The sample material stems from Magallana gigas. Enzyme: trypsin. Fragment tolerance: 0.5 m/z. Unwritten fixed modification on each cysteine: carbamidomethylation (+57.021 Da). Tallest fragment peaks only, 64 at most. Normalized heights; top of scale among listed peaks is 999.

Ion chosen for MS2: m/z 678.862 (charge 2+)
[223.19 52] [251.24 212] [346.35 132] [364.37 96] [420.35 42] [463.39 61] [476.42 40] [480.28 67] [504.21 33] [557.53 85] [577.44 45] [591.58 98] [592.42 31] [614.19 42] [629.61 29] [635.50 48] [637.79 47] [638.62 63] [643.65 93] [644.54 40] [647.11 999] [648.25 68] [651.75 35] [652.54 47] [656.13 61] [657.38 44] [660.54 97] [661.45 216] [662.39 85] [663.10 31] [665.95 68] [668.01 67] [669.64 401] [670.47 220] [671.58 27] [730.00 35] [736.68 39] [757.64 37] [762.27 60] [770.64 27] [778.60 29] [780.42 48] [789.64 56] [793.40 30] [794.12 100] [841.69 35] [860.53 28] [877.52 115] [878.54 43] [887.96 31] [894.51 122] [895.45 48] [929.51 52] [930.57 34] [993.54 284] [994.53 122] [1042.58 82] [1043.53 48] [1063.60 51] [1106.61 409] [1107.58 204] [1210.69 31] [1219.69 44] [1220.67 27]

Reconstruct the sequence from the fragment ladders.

Precursor neutral mass is 1355.709 Da (m/z 678.862, charge state 2+).

y ions in order from the C-terminus, measured from water plus a proton (19.018):
y? 480.28: +461.26 = a gap that this step does not resolve
y? 780.42: +300.14 = a gap that could be H + Y, or N + W
y? 894.51: +114.09 = N
y? 993.54: +99.03 = V
y? 1106.61: +113.07 = L/I
y? 1219.69: +113.08 = L/I
Gap between the last y ion and the whole peptide (MH+): 137.03 = H

b ladder from the N-terminus, baseline proton = 1.007:
b2 251.24: +250.23 = a gap that could be H + L/I, or S + Y
b3 364.37: +113.13 = L/I
b4 463.39: +99.02 = V
b5 577.44: +114.05 = N
b7 778.60: +201.16 = a gap that could be N + S
b8 877.52: +98.92 = V
b9 1063.60: +186.08 = W
b10 1210.69: +147.09 = a gap consistent with F, or M(+15.99)
Interval from the last b ion to the full peptide (MH+ less H2O): 128.02 = K/Q

Result: HLLVN[gap 201.16]VW[gap 147.09](K/Q), incomplete where a mass is shown. L stands for leucine or isoleucine, which have the same mass.

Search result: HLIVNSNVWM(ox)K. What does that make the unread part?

SN weighs 201.075, for the gap of 201.16.
M(ox) weighs 147.035, for the gap of 147.09.
Whole peptide: calculated 1355.702 Da, measured 1355.709.

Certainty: 90%
Assignments: y3 480.28, y6 780.42, y7 894.51, y8 993.54, y9 1106.61, y10 1219.69, b2 251.24, b3 364.37, b4 463.39, b5 577.44, b7 778.60, b8 877.52, b9 1063.60, b10 1210.69, b3-H2O 346.35, b8-NH3 860.53, a2 223.19, precursor-H2O^2+ 669.64, b8 13C 878.54, y7 13C 895.45, y8 13C 994.53, y9 13C 1107.58, y10 13C 1220.67